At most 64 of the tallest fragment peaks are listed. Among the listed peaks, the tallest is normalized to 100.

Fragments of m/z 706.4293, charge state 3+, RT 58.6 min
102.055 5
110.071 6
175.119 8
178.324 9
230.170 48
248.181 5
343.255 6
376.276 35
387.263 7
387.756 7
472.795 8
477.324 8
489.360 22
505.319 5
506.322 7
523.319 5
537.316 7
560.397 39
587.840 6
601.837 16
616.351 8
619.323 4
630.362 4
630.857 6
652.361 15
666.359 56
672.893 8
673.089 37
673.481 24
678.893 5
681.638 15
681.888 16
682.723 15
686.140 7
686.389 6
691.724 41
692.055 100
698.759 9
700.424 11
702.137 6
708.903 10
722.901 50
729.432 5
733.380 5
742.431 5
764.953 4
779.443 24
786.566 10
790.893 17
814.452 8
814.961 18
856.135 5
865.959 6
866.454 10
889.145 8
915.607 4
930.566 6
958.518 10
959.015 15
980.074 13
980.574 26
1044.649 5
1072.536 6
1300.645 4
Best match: [+229.1629]-K[+229.1629]K[+100.0160]EEEELIALK[+229.1629]
Est. probability: 90%
Mods: a TMT 6/10/11-plex tag on the N-terminus, a TMT 6/10/11-plex tag on K1, succinylation on K2 and a TMT 6/10/11-plex tag on K11
Formula: C87[13C]12H168N17[15N]3O29
Calculated monoisotopic mass: 2116.2600 Da
Matched intensity: 41%
Bond coverage: 8 of 10
Stretches of unproven order: K1-E3
Explained peaks: 376.28 = y1; 489.36 = y2; 560.40 = y3; 673.48 = y4; 786.57 = y5; 915.61 = y6; 1044.65 = y7; 472.80 = b3++; 537.32 = b4++; 601.84 = b5++; 666.36 = b6++; 722.90 = b7++; 779.44 = b8++; 814.96 = b9++; 700.42 = prec-H2O+++; 102.06 = E immonium; 230.17 = tag ion

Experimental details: Species: Mus musculus. The study asks how the natural compound Corylin delays aging in mice, using proteome, phosphoproteome and lysine acetylome profiling of quadriceps, kidney and liver from male and female mice. Young, aged, and aged Corylin-treated mice are compared, with samples multiplexed by TMT 10-plex labeling alongside a pooled reference channel. These runs are the phosphoproteome part. The sample: strain: C57BL/6J; material: quadriceps muscle; extract: TiO2 phosphopeptide enrichment (acetyl-lysine flow-through); sex: male; mixed groups: young, aged, aged + Corylin, pooled reference. Digestion was done with trypsin. Mass spectrometer used: Orbitrap Fusion Lumos.